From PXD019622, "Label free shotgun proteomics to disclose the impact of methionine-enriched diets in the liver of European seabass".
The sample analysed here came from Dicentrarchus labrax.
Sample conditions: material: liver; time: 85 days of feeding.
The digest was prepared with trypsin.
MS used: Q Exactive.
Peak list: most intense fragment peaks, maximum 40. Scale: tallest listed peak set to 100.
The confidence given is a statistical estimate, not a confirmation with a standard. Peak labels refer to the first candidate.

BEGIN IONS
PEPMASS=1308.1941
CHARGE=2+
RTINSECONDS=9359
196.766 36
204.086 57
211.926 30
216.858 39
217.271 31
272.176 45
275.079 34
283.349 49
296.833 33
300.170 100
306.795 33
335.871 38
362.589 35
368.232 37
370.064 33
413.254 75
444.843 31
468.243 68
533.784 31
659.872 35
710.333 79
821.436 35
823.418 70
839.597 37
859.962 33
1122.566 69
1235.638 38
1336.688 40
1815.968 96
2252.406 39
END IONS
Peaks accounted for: 710.333 y6, 823.418 y7, 1122.566 y10, 1235.638 y11, 859.962 y16^2, 1815.968 y17, 300.170 b2, 413.254 b3, 272.176 a2, 275.079 internal C[Carbamidomethyl]N, 468.243 internal PGLAE
Rank 1: WLLLC[Carbamidomethyl]NPGLAELIAEVIGEDYVK
P(correct): 90%
Also possible: none close
PTMs: carbamidomethylation on C5 | Chemical formula: C121H191N27O35S | Monoisotopic mass: 2614.3717 Da | Precursor error: +0.8 ppm | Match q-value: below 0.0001 | Taxon: Dicentrarchus labrax | Neutral mass: 2614.374 Da